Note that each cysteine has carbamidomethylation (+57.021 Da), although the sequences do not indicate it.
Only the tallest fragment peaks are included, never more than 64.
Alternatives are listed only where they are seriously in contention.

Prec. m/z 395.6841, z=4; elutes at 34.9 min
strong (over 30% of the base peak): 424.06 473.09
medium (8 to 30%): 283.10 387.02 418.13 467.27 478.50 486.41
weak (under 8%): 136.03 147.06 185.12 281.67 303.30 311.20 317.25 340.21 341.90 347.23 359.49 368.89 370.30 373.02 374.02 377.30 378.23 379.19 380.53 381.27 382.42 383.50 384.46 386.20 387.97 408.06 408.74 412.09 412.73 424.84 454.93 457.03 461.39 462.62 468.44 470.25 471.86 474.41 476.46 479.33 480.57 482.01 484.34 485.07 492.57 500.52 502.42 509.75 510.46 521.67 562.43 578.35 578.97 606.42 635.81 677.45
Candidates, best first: {"YFNHAMCTHSLAK": "99%"}
Modified residues: only the fixed ones
Calculated monoisotopic mass: 1578.7072 Da
Mass error: +0.1 ppm
Bonds covered: 7 of 12
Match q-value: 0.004
Protein: Anthranilate/para-aminobenzoate synthase component I (pabB, A0A0H3K7H3)
Precursor neutral mass: 1578.707 Da
Order not fixed by the main ion series: M6-H9, S10-A12
Ions assigned: {"a2": 283.10, "b2": 311.20, "y4": 418.13, "y11+++": 424.06, "y12-H2O+++ or y12-NH3+++": 467.27, "y12+++": 473.09, "y8++": 474.41, "b12+++": 478.50, "y9++": 509.75, "y10++": 578.35}

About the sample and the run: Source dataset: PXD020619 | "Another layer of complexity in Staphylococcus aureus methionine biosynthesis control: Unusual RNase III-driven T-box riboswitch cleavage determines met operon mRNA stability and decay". Species sampled: Staphylococcus aureus subsp. aureus str. Newman. The protein sample was treated with trypsin for digestion. Note that fragmentation was by CID. Fragment masses are of low resolution, good to about 0.5 m/z.